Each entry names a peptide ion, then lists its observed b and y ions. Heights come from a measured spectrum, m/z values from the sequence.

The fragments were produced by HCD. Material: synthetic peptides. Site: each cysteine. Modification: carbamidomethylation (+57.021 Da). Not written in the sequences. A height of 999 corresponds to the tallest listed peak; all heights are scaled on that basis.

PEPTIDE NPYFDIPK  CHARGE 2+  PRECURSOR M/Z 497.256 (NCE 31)
(147.113 90) y1
(212.103 40) b2
(244.166 999) y2
(357.250 160) y3
(375.166 60) b3
(440.234 280) y7++
(472.277 150) y4
(619.345 509) y5
(637.262 30) b5
(782.408 230) y6
(879.461 40) y7

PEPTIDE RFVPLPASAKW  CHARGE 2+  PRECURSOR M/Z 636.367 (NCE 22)
(205.097 160) y1
(304.177 20) b2
(333.192 340) y2
(355.721 50) b6++
(391.240 70) b7++
(403.245 240) b3
(404.229 80) y3
(434.756 60) b8++
(470.274 20) b9++
(491.261 70) y4
(500.298 10) b4
(534.322 200) b10++
(562.298 10) y5
(613.382 649) b5
(659.351 220) y6
(710.435 10) b6
(781.472 190) b7
(868.504 210) b8
(869.488 130) y8
(939.541 999) b9
(1067.636 180) b10
(1115.625 20) y10

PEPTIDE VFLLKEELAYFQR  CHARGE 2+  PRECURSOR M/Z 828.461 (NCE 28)
(175.119 90) y1
(247.144 599) b2
(303.178 40) y2
(360.228 709) b3
(450.246 130) y3
(473.312 130) b4
(592.309 280) y9++
(601.407 20) b5
(613.309 200) y4
(648.851 230) y10++
(684.346 260) y5
(705.393 340) y11++
(730.450 130) b6
(778.927 200) y12++
(797.430 240) y6
(859.492 110) b7
(926.473 380) y7
(972.576 70) b8
(1043.614 100) b9
(1055.516 999) y8
(1183.611 719) y9
(1206.677 50) b10
(1296.695 320) y10
(1353.745 10) b11
(1409.779 130) y11

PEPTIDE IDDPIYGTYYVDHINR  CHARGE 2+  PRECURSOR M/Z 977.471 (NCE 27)
(175.119 54) y1
(289.162 89) y2
(344.145 125) b3
(402.246 107) y3
(441.198 357) b4
(539.305 321) y4
(554.282 214) b5
(654.332 161) y5
(700.833 303) y11++
(717.345 214) b6
(753.400 196) y6
(805.902 999) y13++
(863.415 303) y14++
(875.415 89) b8
(916.464 285) y7
(920.929 89) y15++
(1038.478 89) b9
(1079.527 250) y8
(1180.575 196) y9
(1237.596 803) y10
(1400.659 606) y11
(1610.796 71) y13

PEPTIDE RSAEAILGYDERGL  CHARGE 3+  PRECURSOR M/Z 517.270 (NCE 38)
(189.123 20) y2
(315.178 30) b3
(345.224 120) y3
(376.682 20) y6++
(444.220 360) b4
(474.267 609) y4
(515.257 999) b5
(589.294 340) y5
(628.341 779) b6
(741.425 40) b7
(752.357 130) y6
(798.447 80) b8
(809.379 569) y7
(922.463 130) y8

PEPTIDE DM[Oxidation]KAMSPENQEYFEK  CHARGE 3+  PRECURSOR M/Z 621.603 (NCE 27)
(147.113 260) y1
(263.070 210) b2
(276.155 210) y2
(340.641 40) b6++
(389.167 200) b7++
(422.198 40) y6++
(423.224 300) y3
(453.688 180) b8++
(462.202 480) b4
(479.219 140) y7++
(510.710 60) b9++
(574.739 170) b10++
(586.287 579) y4
(592.267 999) y9++
(593.242 619) b5
(635.783 210) y10++
(680.274 799) b6
(715.330 619) y5
(800.869 60) y13++
(843.388 500) y6
(906.370 180) b8
(957.431 819) y7
(1020.412 50) b9
(1086.474 200) y8
(1183.527 120) y9

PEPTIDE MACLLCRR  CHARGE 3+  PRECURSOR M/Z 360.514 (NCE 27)
(175.119 60) y1
(203.085 20) b2
(246.129 60) y3++
(302.671 20) y4++
(359.213 70) y5++
(439.228 410) y6++
(474.747 999) y7++
(491.251 10) y3